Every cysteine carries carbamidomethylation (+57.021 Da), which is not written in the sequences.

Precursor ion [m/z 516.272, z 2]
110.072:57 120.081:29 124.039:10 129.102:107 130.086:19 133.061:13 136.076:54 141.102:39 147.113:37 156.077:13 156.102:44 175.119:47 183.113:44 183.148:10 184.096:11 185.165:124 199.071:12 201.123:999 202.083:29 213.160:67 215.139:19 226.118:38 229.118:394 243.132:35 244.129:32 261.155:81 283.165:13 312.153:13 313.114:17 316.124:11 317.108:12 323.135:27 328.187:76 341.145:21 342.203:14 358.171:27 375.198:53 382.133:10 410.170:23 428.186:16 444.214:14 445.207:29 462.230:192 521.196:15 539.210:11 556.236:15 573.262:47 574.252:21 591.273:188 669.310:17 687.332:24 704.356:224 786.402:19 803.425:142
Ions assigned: 147.113 [y1]; 261.155 [y2]; 375.198 [y3]; 462.230 [y4]; 591.273 [y5]; 704.356 [y6]; 803.425 [y7]; 229.118 [b2]; 328.187 [b3]; 129.102 [y1-H2O]; 130.086 [y1-NH3]; 244.129 [y2-NH3]; 358.171 [y3-NH3]; 445.207 [y4-NH3]; 573.262 [y5-H2O]; 687.332 [y6-NH3]; 786.402 [y7-NH3]; 201.123 [a2]; 185.165 [int IV-CO]; 202.083 [int SN]; 213.160 [int IV]; 215.139 [int LE-CO]; 243.132 [int LE]; 316.124 [int SNN]; 342.203 [int VLE]
Likeliest peptide: DIVLESNNK
Reliability: 0.99
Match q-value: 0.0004
Protein match: Retinol dehydrogenase 13-like (LOC118275700, A0A2H1V0I4)
Location: 84-92
Neutral mass: 1030.529 Da
Stretches of unproven order: D1-I2

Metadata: The study covers Spodoptera frugiperda and Trichoplusia ni. Sample details: strain: Sf21; material: cells; extract: tryptic peptides, high pH reversed-phase prefractionated; method: MaxQuant Andromeda peak list, HCD FTMS. The proteins had been digested by trypsin. Fragment peaks have been charge-reduced to 1+ wherever their charge could be determined.